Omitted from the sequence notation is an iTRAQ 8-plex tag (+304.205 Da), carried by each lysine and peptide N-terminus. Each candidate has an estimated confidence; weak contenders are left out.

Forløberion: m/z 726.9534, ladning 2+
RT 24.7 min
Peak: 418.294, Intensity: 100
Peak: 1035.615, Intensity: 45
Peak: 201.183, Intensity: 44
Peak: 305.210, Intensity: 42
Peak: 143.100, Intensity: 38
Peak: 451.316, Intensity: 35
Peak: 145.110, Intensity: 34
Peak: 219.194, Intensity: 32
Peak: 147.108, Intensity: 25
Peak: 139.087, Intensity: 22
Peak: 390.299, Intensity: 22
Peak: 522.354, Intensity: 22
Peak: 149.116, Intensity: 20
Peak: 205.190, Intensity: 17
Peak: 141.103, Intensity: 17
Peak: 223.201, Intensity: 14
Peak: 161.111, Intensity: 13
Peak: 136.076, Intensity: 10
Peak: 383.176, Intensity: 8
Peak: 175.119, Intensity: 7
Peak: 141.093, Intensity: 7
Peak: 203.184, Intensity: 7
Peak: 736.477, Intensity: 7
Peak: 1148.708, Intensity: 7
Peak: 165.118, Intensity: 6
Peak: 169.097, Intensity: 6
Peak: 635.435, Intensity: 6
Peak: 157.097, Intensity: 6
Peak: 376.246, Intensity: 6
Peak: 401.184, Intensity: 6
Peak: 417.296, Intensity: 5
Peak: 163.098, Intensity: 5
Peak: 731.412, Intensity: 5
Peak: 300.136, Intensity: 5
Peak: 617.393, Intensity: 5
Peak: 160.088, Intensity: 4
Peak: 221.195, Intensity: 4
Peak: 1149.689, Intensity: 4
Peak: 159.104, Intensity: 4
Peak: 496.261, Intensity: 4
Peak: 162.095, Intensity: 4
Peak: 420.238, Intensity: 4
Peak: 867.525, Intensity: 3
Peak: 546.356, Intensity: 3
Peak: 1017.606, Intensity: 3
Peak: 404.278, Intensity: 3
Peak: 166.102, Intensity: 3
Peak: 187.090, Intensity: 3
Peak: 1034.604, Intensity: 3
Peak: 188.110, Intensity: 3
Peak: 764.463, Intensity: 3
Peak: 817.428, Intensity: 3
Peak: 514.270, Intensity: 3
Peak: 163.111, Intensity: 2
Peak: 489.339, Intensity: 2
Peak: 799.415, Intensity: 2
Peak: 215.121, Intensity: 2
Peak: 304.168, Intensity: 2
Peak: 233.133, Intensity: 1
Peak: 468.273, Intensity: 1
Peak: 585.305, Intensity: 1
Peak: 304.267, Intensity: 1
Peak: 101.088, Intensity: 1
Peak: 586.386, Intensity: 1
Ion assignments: b1 at 418.29, y7 at 1035.62, cleaved tag at 305.21, y1 at 451.32, a1 at 390.30, y2 at 522.35, y4 at 736.48, y3 at 635.44, internal PAMT at 401.18, internal PAM at 300.14, y5 at 867.53, y7-H2O at 1017.61, internal PAMTI at 514.27, internal PAMTIA at 585.31, b3 at 586.39
Peptide matches:
1. IPAMTIAK 99%
Modifications: only the fixed ones | Formula: C52[13C]14H117N15[15N]2O16S | Calculated monoisotopic mass: 1451.8995 Da | Error: -5.0 ppm | Bonds covered: 6 of 7 | Neutral mass: 1451.892 Da | Order not fixed by the main ion series: P2-A3

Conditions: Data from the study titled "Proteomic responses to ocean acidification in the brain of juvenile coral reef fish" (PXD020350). The sample is from Acanthochromis polyacanthus. Conditions of this sample: material: whole brain; time: juvenile, 5 weeks old; extract: protein, tryptic peptides, SCX fractionated; mixed channels: control and elevated CO2 (short-term, long-term, inter-generational) for sensitive and tolerant parental phenotypes. enzyme=trypsin. Measured on Q Exactive HF.